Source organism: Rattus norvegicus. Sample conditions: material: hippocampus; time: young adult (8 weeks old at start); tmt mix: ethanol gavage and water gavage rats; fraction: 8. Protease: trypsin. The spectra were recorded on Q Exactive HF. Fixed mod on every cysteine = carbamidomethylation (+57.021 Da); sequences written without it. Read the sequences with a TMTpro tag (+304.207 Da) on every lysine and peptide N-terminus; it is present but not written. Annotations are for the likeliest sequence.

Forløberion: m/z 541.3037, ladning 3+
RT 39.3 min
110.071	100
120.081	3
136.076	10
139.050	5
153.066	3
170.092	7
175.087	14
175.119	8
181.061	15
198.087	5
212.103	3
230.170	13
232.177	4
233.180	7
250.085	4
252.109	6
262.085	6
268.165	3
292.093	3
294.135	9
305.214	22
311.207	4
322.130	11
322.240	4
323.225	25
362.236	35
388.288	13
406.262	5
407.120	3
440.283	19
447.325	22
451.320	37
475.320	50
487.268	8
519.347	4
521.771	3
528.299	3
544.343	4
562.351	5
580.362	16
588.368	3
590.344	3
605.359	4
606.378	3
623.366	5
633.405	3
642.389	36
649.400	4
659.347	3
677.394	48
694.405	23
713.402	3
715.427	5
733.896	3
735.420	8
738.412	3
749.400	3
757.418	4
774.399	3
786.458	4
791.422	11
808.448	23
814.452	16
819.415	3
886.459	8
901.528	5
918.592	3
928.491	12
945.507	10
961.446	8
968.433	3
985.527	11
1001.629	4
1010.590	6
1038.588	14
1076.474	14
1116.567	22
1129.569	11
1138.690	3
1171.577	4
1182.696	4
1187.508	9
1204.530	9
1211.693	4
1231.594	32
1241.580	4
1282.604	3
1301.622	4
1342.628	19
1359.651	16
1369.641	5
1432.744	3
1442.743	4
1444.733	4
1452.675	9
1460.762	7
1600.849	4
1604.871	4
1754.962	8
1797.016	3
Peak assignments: y1 +K = 451.320 | y2 +E = 580.362 | y3 +N = 694.405 | y4 +N = 808.448 | y5 +H = 945.507 | b1 +G = 362.236 | b2 +I = 475.320 | b3 +W(ox) = 677.394 | b4 +H = 814.452 | b5 +N = 928.491 | b6(2+) +N = 521.771 | b7 +E = 1171.577 | y2-H2O = 562.351 | y4-NH3 = 791.422 | y6-H2O = 1129.569 | a2 = 447.325 | a3 = 649.400 | a4 = 786.458 | HN internal = 252.109 | imm(H) = 110.071 | intact tag = 305.214
Match: GIW(ox)HNNEK
Match probability: 90%
Could also be: -
PTMs: oxidation on W3
Molecular formula: C60[13C]14H114N16[15N]4O20
Explained intensity: 45%
Backbone bonds with an ion: 7 of 7
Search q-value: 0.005
Protein match: Creatine kinase U-type, mitochondrial (Ckmt1, P25809)
Observed mass: 1620.889 Da
Residues the ladder does not order: none